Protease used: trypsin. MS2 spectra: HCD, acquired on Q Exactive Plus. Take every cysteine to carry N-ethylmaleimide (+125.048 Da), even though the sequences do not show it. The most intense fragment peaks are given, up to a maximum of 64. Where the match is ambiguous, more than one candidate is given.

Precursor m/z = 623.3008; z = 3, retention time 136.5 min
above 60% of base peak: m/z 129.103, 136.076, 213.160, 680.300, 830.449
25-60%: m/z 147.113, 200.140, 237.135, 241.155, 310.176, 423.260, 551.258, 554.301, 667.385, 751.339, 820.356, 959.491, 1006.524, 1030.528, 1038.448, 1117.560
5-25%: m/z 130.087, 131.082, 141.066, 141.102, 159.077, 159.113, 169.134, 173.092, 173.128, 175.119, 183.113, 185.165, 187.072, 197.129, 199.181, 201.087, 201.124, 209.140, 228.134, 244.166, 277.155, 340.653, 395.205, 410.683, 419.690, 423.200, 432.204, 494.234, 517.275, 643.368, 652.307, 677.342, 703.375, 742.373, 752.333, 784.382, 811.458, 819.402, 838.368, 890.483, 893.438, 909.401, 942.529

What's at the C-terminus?
Lysine, symbol K.

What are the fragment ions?
y1 +K at 147.113, y2 +Y at 310.176, y3 +L at 423.260, y4 +M at 554.301, y5 +L at 667.385, y6 +Y at 830.449, y7 +E at 959.491, y8 +A at 1030.528, y9 +S at 1117.560, b2 +HV at 237.135, b4 +GE at 423.200, b5 +A at 494.234, b6 +G at 551.258, b7 +E at 680.300, b7++ at 340.653, b8 +A at 751.339, b9 +S at 838.368, b9++ at 419.690, b10 +A at 909.401, b11 +E at 1038.448, y1-H2O at 129.103, y1-NH3 at 130.087, b9-H2O at 820.356, b9-H2O++ at 410.683, a2 at 209.140, a4 at 395.205, a7 at 652.307, AS-CO internal at 131.082, AS-H2O internal at 141.066, AS internal at 159.077, EA-CO internal at 173.092, GE internal at 187.072, EA internal at 201.087, YL internal at 277.155, Y immonium at 136.076

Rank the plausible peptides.
HVGEAGEASAEYLMLYK
ID confidence: 99%

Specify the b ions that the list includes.
b2, b4, b5, b6, b7, b8, b9, b10 and b11.